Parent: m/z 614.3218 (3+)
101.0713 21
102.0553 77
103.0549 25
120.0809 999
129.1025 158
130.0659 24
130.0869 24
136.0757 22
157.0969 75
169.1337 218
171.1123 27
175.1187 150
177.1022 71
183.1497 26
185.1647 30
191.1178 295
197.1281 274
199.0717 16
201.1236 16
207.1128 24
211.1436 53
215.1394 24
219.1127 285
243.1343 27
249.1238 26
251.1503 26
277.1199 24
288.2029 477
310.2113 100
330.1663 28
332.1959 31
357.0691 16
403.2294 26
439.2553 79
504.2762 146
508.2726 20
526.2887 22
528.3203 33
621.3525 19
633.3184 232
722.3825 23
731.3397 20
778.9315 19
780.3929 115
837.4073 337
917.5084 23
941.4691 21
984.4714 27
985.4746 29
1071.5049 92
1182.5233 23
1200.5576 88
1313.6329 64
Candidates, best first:
1. AFLPVIESFGFETDLR (0.99)
Molecular formula: C87H129N19O25
Calculated monoisotopic mass: 1839.9407 Da
Explained intensity: 86%
Bond coverage: 13 of 15
Neutral mass: 1839.944 Da
Residues whose order the peaks leave open: A1-F2, P4-V5
Assignments: 102.0553 imm. E, 120.0809 imm. F, 169.1337 int. PV-28, 175.1187 y1, 183.1497 int. LP-28, 191.1178 a2, 197.1281 int. PV, 211.1436 int. LP, 215.1394 int. IE-28, 219.1127 b2, 243.1343 int. IE, 249.1238 int. FE-28, 277.1199 int. FE, 288.2029 y2, 310.2113 int. LPV, 330.1663 int. IES, 332.1959 b3, 403.2294 y3, 439.2553 int. PVIE, 504.2762 y4, 526.2887 int. PVIES, 528.3203 b5, 633.3184 y5, 780.3929 y6, 837.4073 y7, 984.4714 y8, 985.4746 y8 isotope, 1071.5049 y9, 1200.5576 y10, 1313.6329 y11

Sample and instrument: The protein sample was treated with trypsin for digestion. What were the spectra measured on? Q Exactive.